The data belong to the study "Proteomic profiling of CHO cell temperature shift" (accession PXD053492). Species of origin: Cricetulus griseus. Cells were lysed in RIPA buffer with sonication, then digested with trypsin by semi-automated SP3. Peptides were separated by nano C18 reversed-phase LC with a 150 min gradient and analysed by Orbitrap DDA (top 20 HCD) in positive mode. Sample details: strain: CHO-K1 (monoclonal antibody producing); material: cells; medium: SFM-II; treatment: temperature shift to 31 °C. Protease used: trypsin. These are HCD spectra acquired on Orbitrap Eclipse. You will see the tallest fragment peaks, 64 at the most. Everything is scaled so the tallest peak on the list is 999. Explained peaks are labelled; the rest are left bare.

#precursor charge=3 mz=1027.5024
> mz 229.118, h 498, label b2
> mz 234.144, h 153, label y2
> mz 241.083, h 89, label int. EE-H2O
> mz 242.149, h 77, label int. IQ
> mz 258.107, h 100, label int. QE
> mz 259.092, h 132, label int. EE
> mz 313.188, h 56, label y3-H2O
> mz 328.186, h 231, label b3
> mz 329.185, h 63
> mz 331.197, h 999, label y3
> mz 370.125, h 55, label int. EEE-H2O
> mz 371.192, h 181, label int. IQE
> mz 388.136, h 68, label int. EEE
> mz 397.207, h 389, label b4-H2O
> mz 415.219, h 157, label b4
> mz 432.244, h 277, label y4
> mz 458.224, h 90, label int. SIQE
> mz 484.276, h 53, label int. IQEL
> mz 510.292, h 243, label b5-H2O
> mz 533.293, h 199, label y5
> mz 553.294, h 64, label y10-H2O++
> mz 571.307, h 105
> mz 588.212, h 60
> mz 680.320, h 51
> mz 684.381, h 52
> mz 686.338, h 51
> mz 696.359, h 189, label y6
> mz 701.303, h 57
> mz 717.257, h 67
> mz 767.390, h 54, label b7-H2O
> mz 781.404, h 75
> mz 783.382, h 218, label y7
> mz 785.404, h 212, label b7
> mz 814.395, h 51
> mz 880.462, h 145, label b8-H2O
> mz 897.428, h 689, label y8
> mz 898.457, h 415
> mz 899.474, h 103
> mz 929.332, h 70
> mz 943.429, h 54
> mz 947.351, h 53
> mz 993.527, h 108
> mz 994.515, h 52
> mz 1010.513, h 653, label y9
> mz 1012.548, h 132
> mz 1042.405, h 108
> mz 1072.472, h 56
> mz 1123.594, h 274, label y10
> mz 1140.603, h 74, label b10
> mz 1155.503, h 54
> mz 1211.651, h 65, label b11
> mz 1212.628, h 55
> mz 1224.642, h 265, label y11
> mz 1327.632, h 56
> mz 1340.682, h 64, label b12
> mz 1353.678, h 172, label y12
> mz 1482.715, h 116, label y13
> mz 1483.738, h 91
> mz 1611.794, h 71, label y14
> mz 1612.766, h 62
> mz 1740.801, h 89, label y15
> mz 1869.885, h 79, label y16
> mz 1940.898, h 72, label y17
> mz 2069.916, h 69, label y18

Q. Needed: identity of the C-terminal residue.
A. Lysine, K.

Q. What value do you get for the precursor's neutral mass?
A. The neutral mass is 3079.485 Da, from (m/z − 1.00728) × 3.

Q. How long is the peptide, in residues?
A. It has 27 residues.

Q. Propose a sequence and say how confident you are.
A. DIVSIQELIEAEEEEETLLNSYTTPSK, confident

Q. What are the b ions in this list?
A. b2, b3, b4, b7, b10, b11 and b12.

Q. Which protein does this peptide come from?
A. DNA polymerase alpha subunit B (Pola2, G3IIW2), residues 92 to 118.